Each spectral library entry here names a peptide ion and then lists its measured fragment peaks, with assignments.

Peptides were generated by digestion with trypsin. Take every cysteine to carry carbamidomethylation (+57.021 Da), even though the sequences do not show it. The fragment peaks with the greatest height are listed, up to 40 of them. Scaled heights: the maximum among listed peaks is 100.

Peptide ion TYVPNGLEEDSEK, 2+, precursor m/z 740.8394
215.134;4
219.105;4
237.118;13 [a2]
265.113;39 [b2]
354.218;3
363.185;3 [y3]
364.182;6 [b3]
391.207;3
470.195;3
517.760;3
549.195;3
550.253;6 [y10-H2O^2+]
554.278;3
560.753;6
580.812;3
598.374;3
600.773;3
608.780;19 [y11^2+]
620.305;3
637.349;3
668.331;4
673.911;3
682.779;4
683.362;3
698.312;3
722.320;3
732.859;3
735.363;3
736.301;3 [y6]
742.793;5
763.127;3
906.401;6 [y8]
921.420;3
997.456;3
1020.430;7 [y9]
1092.538;3
1100.463;12 [y10-NH3]
1117.495;100 [y10]
1376.651;8
1481.736;27
How sure: 99%

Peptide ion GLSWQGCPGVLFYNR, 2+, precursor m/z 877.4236
258.138;3 [b3]
289.157;3 [y2]
315.141;7 [WQ internal]
317.142;2
391.176;3
402.173;4 [SWQ internal]
416.224;5 [a4]
426.206;4 [b4-H2O]
444.218;4 [b4]
452.219;5 [y3]
459.193;2 [SWQG internal]
461.242;4
513.139;2
544.283;6 [a5]
554.264;3 [b5-H2O]
555.253;6 [b5-NH3]
572.279;12 [b5]
599.289;20 [y4]
619.230;3
629.299;4 [b6]
655.814;5 [y11^2+]
712.373;17 [y5]
746.332;2
754.297;4
761.341;3
771.306;10 [b7-H2O]
771.879;5
789.326;17 [b7]
812.438;2
825.885;4
868.462;5 [y7]
965.519;36 [y8]
967.540;3
1016.511;3
1042.481;3 [b10]
1183.575;7
1495.695;10
1583.734;11 [y13]
1735.803;18
1753.842;100 [precursor]
How sure: 99%

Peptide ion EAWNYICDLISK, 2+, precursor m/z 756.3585
214.093;6
234.138;12
284.100;6
301.124;7
347.228;24 [y3]
368.853;4
369.152;13 [b3-H2O]
372.160;6 [AWN internal]
387.160;19 [b3]
389.143;7 [ICD internal]
438.172;7
456.181;10
460.307;11 [y4]
478.185;7
483.190;27 [b4-H2O]
501.204;26 [b4]
532.246;9
575.331;18 [y5]
601.241;8
636.280;7
639.799;7
646.255;36 [b5-H2O]
647.807;17 [y10-NH3^2+]
656.317;45 [y10^2+]
664.275;12 [b5]
665.266;17
714.320;12
735.364;100 [y6]
738.834;11
747.348;24 [precursor-H2O^2+]
759.342;12 [b6-H2O]
761.330;4
778.361;5
848.448;68 [y7]
893.412;6
1011.517;43 [y8]
1125.563;24 [y9]
1294.608;34 [y10-NH3]
1495.691;28
1511.712;29 [precursor]
How sure: 99%

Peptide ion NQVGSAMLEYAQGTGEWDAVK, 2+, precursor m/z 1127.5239
243.105;3 [b2]
342.174;4 [b3]
399.193;1 [b4]
432.241;1 [y4]
486.225;2 [b5]
539.250;2 [b6-H2O]
540.232;1 [b6-NH3]
557.263;1 [b6]
618.323;2 [y5]
654.253;1
670.275;2
688.300;8 [b7]
784.359;3 [b8-NH3]
801.388;6 [b8]
804.383;5 [y7]
905.432;1 [y8]
930.435;3 [b9]
962.456;5 [y9]
1090.508;2 [y10]
1161.564;2 [y11]
1324.620;2 [y12]
2011.935;4 [y19]
2236.016;10
2254.042;100 [precursor]
How sure: 99%